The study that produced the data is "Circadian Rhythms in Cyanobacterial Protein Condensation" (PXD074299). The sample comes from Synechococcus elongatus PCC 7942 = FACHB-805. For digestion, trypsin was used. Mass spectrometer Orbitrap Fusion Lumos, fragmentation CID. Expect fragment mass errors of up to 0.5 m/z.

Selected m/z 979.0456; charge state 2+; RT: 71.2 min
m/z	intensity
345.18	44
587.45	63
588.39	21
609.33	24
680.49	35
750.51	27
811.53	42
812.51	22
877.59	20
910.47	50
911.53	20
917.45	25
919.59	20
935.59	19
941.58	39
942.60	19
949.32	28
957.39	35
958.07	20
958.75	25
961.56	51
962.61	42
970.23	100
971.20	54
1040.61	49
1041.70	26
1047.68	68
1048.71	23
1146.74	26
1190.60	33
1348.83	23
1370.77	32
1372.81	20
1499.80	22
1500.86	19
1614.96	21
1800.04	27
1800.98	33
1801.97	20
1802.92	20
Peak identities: 609.33 [b3], 680.49 [b4], 811.53 [b5], 812.51 [b5 13C], 877.59 [y6], 910.47 [b6], 911.53 [b6 13C], 970.23 [prec-18^2+], 1047.68 [y8], 1048.71 [y8 13C], 1146.74 [y9], 1348.83 [y11]
Peptide matches:
1. [+229.1629]-EHLAMVGLTEAAEK[+229.1629] (90%)
Modifications: a TMT 6/10/11-plex tag on the N-terminus and a TMT 6/10/11-plex tag on K14; Formula: C80[13C]8H147N19[15N]2O26S; Calculated mass: 1956.0756 Da; Precursor mass error: +0.5 ppm; Matched intensity: 35%; Bond coverage: 5 of 13; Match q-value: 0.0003; Neutral mass: 1956.077 Da; Order taken from the database: E1-L3, G7-L8, T9-K14